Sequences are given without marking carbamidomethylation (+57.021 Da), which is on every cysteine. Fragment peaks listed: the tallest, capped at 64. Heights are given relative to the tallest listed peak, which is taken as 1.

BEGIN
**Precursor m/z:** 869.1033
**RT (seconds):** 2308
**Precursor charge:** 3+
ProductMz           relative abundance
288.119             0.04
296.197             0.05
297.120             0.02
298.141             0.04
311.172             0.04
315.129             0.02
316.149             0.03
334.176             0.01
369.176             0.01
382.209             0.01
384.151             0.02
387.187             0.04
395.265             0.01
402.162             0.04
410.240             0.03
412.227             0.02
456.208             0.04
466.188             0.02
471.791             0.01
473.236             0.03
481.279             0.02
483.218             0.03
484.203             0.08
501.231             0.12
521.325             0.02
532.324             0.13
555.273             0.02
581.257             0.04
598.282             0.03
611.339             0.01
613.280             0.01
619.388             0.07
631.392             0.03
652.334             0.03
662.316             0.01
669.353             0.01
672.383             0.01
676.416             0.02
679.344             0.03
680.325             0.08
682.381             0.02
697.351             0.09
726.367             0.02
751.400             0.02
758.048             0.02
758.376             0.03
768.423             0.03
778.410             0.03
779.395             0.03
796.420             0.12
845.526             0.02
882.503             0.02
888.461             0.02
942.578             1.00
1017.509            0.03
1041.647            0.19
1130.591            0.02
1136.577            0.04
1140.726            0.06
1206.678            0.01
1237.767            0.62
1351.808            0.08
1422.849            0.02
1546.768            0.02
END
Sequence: SFVPVNCAAISESLLESELFGHAK
Certainty: strong, 90%
Alternative assignments: -
Modified residues: only the fixed ones
Molecular formula: C116H181N29O37S
Backbone bonds with an ion: 7 of 23
Organism: Myxococcus xanthus
Residues the ladder does not order: S1-V3, P4-I10, S11-L14, S17-E18, L19-F20, G21-K24
Ions assigned: 334.176 b3, 412.227 y4, 672.383 y6, 758.048 y21+++, 758.376 y21+++ iso1, 888.461 y8, 1017.509 y9, 1130.591 y10, 1136.577 y21++, 1546.768 y14
Likely also present: VSEANPVVPTLVPLFR, 2+, precursor 869.50. Ions: 316.149 b3, 387.187 b4, 501.231 b5, 532.324 y4, 598.282 b6, 631.392 y5, 697.351 b7, 796.420 b8, 845.526 y7, 942.578 y8, 1041.647 y9, 1206.678 b12, 1237.767 y11, 1351.808 y12, 1422.849 y13

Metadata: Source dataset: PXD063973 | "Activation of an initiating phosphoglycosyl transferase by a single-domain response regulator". The sample analysed here came from Myxococcus xanthus DK 1622. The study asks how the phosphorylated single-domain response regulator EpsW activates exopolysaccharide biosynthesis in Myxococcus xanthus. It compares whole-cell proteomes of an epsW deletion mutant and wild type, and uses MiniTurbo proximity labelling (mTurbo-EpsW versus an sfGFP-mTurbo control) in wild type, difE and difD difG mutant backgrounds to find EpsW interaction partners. The sample: strain: DK1622 background; material: cells. Digestion protease: trypsin. Setup: Orbitrap Exploris 480, HCD.